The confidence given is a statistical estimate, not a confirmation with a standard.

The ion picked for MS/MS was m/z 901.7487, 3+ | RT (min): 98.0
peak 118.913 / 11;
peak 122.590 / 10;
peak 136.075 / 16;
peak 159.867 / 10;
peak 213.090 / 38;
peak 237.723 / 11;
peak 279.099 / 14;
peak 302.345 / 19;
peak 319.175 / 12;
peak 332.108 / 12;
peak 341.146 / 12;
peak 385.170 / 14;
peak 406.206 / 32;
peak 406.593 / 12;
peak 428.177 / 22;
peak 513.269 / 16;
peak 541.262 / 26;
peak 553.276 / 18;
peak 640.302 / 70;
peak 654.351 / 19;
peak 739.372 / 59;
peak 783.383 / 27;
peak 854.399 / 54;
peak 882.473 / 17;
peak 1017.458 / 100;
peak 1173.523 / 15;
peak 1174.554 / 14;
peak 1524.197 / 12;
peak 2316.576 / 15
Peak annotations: 1017.458 -> y9 | 640.302 -> y6 | 739.372 -> y7 | 854.399 -> y8 | 406.206 -> y4 | 783.383 -> b7 | 541.262 -> b5 | 428.177 -> b4 | 654.351 -> b6 | 553.276 -> y5 | 882.473 -> b8 | 513.269 -> a5 | 136.075 -> Y immonium | 279.099 -> internal-YD | 341.146 -> internal-PNE | 332.108 -> internal-SED | 319.175 -> y3
Peptide candidates:
1. SPNEIIEVTDTSEDGVYDVSFSSGR - 0.99
Theoretical neutral mass: 2702.2195 Da | Cleavages seen: 12 of 24 | Source protein: Dipeptidyl aminopeptidase B (DAP2, P18962) | Position in protein: 470-494 | Taxon: Saccharomyces cerevisiae | Precursor neutral mass: 2702.224 Da

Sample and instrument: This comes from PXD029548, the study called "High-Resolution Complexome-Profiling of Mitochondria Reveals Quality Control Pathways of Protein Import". The sample was sourced from Saccharomyces cerevisiae. Conditions of this sample: material: isolated mitochondria; extract: digitonin-solubilised protein complexes, blue native gel slice; fraction: gel slice 113. Cleavage enzyme: trypsin. Data acquired on Orbitrap Exploris 480.